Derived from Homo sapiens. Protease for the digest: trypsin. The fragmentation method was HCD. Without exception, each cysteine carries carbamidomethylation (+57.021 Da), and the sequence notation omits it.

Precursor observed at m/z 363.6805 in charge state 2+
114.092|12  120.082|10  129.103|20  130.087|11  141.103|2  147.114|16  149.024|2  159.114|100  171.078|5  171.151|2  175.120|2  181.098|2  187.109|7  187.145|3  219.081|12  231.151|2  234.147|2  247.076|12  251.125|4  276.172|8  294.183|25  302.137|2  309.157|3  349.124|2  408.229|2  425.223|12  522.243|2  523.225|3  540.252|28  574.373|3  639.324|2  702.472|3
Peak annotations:
- y(1) +K, 147.114
- y(2) +F, 294.183
- y(3) +M, 425.223
- y(4) +D, 540.252
- y(5) +V, 639.324
- b(2) +SV, 187.109
- b(3) +D, 302.137
- y(1)-H2O, 129.103
- y(1)-NH3, 130.087
- y(2)-H2O, 276.172
- y(4)-H2O, 522.243
- y(4)-NH3, 523.225
- a(2), 159.114
- DM-CO internal, 219.081
- DM internal, 247.076
- imm F, 120.082
Match: SVDMFK, 99%
Theoretical neutral mass: 725.3418 Da
Precursor mass error: +6.4 ppm
Share of listed intensity explained: 84%
Cleavages seen: 5 of 5
Protein: Acetyl-coenzyme A thioesterase (ACOT12, Q8WYK0)
Position in protein: 229-234
Taxon: Homo sapiens
Measured neutral mass: 725.346 Da